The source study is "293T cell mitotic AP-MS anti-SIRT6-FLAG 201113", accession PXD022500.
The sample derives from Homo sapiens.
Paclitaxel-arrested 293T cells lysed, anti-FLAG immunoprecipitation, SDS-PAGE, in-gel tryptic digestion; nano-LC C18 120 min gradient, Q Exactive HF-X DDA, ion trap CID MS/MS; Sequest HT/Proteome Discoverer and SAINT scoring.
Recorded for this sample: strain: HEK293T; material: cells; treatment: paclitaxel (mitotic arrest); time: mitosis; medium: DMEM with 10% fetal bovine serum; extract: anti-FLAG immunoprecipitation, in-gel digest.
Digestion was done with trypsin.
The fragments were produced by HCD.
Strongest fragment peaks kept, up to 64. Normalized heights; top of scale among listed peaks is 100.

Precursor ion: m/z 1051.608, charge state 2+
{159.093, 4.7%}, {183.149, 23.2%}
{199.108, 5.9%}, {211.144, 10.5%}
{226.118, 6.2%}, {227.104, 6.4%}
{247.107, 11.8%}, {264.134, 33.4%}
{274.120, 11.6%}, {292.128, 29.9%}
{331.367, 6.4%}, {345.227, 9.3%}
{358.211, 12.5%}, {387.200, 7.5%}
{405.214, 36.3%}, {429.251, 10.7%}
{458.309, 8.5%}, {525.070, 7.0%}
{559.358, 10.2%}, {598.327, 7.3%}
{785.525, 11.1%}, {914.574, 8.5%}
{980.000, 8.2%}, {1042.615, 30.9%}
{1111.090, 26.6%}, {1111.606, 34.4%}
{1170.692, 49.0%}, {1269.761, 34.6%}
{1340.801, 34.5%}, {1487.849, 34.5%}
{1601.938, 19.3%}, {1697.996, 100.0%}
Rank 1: no confident match